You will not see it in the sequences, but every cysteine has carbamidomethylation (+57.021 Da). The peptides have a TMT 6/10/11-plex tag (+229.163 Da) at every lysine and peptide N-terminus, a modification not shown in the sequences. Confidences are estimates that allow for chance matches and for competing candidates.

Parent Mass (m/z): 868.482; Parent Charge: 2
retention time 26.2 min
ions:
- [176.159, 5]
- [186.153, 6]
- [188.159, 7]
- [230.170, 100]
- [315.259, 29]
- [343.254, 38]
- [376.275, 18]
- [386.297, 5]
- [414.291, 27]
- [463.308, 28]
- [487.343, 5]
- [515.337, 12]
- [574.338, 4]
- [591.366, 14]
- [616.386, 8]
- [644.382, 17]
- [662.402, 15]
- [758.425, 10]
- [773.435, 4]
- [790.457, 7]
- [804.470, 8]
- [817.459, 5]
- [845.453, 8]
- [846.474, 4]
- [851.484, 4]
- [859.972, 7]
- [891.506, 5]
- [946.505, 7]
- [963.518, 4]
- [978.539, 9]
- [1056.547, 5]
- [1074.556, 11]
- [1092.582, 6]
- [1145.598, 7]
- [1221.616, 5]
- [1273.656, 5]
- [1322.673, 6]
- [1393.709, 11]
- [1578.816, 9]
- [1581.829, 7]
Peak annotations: 376.275 = y1; 463.308 = y2; 591.366 = y3; 662.402 = y4; 790.457 = y5; 891.506 = y6; 978.539 = y7; 1092.582 = y8; 1221.616 = y9; 1322.673 = y10; 1393.709 = y11; 343.254 = b1; 414.291 = b2; 515.337 = b3; 644.382 = b4; 758.425 = b5; 845.453 = b6; 946.505 = b7; 1074.556 = b8; 1145.598 = b9; 1273.656 = b10; 574.338 = y3-NH3; 773.435 = y5-NH3; 1056.547 = b8-H2O; 315.259 = a1; 386.297 = a2; 487.343 = a3; 616.386 = a4; 817.459 = a6; 859.972 = parent-NH3(2+); 230.170 = intact tag
Likeliest peptide: IATENSTQAQSK (prob. 0.99)
Modifications: only the fixed ones | Elemental formula: C67[13C]8H128N18[15N]2O26 | Calculated monoisotopic mass: 1734.9518 Da | Cleavages seen: 11 of 11 | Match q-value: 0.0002 | Organism: Mus musculus | Observed mass: 1734.949 Da | Order taken from the database: none

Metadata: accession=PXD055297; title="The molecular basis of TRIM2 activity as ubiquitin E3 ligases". Organisms in this study: Homo sapiens and Mus musculus. Conditions of this sample: method: TMT isobaric labelling, high pH reversed-phase fractionation, nanoLC-MS/MS DDA; fraction: fraction 10. Proteolysis was carried out with trypsin. Fragmentation method: HCD.